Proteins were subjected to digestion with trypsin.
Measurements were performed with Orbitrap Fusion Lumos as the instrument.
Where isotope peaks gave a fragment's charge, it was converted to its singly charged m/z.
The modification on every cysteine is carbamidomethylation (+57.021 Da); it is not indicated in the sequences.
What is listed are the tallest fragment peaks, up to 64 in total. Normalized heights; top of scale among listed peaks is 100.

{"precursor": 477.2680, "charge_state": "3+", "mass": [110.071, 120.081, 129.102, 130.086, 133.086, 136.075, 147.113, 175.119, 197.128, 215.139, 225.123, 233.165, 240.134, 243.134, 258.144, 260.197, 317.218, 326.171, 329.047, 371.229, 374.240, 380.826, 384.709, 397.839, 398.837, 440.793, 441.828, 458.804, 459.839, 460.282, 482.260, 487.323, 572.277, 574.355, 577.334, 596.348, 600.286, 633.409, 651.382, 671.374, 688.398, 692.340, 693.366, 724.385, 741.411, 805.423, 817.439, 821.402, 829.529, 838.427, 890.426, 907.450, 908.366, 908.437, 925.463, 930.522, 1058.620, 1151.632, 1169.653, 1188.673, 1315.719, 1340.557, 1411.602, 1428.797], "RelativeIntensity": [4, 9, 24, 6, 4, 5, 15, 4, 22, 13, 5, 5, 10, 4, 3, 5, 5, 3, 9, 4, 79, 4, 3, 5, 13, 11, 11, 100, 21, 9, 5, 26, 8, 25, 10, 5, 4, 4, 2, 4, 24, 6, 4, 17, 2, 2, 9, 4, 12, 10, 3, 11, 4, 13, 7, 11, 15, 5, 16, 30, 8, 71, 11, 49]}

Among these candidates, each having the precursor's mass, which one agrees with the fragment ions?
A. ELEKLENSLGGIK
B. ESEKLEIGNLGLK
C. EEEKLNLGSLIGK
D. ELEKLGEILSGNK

Candidate A.

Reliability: 0.99
Fragment annotation: 147.113 is y1+ | 260.197 is y2+ | 317.218 is y3+ | 374.240 is y4+ | 487.323 is y5+ | 574.355 is y6+ | 688.398 is y7+ | 817.439 is y8+ | 930.522 is y9+ | 1058.620 is y10+ | 243.134 is b2+ | 129.102 is y1-H2O+ | 130.086 is y1-NH3+ | 671.374 is y7-NH3+ | 1169.653 is y11-H2O+ | 225.123 is b2-H2O+ | 482.260 is b4-H2O+ | 724.385 is b6-H2O+ | 838.427 is b7-H2O+ | 925.463 is b8-H2O+ | 215.139 is a2+ | 240.134 is internal-SLG-H2O | 258.144 is internal-SLG | 371.229 is internal-LEK